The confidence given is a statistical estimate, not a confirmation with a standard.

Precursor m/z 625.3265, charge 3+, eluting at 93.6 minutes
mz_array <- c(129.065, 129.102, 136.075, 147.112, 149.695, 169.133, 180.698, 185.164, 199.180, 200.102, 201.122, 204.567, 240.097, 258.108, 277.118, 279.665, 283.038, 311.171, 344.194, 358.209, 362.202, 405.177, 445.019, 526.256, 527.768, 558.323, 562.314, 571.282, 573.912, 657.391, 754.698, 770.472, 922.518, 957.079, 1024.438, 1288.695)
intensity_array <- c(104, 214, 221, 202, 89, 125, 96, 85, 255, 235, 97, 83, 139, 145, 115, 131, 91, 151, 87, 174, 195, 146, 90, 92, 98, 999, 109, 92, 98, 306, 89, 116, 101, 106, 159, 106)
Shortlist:
1. AQNSGLFEQEIVPVNTK (probable, 90%)
PTMs: none
Molecular formula: C82H132N22O28
Calculated monoisotopic mass: 1872.9581 Da
Precursor mass error: -0.3 ppm
Share of listed intensity explained: 57%
Backbone bonds with an ion: 7 of 16
Protein: Acetyl-CoA acyltransferase 1 (ACAA1, A0A671VMM4)
Neutral mass: 1872.958 Da
Assigned peaks:
y5	558.323
y6	657.391
b2	200.102
y1-H2O	129.102
y1	147.112
y3	362.202
int PVN	311.171
int FEQ	405.177
int EQ	258.108
int EQ-H2O	240.097
y5²⁺	279.665
y7	770.472
int FE	277.118
b6	571.282
y3-H2O	344.194

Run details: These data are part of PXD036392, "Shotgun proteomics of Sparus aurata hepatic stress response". The sample was taken from Sparus aurata. Conditions of this sample: material: liver; trial: overcrowding; time: 54 days. The digest was prepared with trypsin. Measured on Q Exactive.